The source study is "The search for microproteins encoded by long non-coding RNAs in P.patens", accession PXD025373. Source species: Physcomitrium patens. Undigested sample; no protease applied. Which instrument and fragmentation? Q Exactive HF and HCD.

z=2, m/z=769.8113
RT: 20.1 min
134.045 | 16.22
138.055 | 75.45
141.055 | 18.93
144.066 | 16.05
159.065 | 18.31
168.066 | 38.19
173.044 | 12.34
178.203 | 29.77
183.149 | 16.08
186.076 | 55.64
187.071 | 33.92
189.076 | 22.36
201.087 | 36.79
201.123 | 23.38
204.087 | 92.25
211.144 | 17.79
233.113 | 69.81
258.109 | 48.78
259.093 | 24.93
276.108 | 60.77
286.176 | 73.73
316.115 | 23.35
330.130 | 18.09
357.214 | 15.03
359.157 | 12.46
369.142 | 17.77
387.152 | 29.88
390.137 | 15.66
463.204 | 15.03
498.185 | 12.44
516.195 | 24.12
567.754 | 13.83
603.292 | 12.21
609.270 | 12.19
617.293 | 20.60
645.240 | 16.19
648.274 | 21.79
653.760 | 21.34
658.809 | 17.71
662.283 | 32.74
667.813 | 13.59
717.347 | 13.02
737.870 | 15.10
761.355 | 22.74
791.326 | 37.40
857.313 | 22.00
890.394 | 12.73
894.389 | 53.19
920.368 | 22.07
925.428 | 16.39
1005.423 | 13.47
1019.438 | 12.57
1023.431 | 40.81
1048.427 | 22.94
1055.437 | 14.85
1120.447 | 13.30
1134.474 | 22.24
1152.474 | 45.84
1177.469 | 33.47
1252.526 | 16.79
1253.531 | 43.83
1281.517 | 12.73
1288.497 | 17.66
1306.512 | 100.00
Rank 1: ADAEEEGSKMEEVD
Confidence: 0.99
Elemental formula: C60H95N15O30S | Monoisotopic mass: 1537.6090 Da | Backbone bonds with an ion: 9 of 13 | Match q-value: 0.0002 | Observed mass: 1537.608 Da
Explained peaks: y1 134.045; b2 187.071; y2 233.113; b3 258.109; int. DAE 316.115; int. AEE 330.130; a4 359.157; b4-H2O 369.142; b4 387.152; int. MEE 390.137; b5-H2O 498.185; b5 516.195; b6 645.240; b12²⁺ 653.760; y8 894.389; y9-H2O 1005.423; y9 1023.431; b10 1048.427; y10-H2O 1134.474; y10 1152.474; b11 1177.469; y11 1281.517; b12-H2O 1288.497; b12 1306.512